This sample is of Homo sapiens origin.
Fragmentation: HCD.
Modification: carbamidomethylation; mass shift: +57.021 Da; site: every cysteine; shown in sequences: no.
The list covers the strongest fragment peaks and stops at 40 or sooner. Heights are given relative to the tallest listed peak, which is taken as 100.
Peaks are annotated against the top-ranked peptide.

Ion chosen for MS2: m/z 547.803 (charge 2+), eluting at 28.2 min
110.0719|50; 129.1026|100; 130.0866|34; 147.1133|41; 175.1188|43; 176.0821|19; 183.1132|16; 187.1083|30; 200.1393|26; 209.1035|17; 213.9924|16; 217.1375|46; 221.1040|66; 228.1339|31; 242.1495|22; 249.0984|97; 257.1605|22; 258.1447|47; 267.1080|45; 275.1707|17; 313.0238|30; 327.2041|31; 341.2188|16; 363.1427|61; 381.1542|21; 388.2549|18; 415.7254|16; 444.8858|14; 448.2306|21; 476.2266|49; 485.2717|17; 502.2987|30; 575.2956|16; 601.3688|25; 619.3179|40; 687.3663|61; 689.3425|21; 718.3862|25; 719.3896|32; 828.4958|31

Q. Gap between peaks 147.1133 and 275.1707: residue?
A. It works out to 128.0574, which fits glutamine (Q) (residue mass 128.0586).

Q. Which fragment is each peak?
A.
147.11 y1 +K
275.17 y2 +Q
388.25 y3 +I
502.30 y4 +N
601.37 y5 +V
828.50 y7 +NL
267.11 b2 +EH
381.15 b3 +N
129.10 y1-H2O
130.09 y1-NH3
257.16 y2-H2O
258.14 y2-NH3
485.27 y4-NH3
249.10 b2-H2O
363.14 b3-H2O
476.23 b4-H2O
575.30 b5-H2O
689.34 b6-H2O
200.14 internal-NL-CO
228.13 internal-NL
242.15 internal-IQ
327.20 internal-NLV
110.07 Imm-H

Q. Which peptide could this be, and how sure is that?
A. EHNLVNIQK
Confidence: firm
Other candidates: none

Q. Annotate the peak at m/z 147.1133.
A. That peak, m/z 147.1133, is y1: the last residue (K), charge 1+.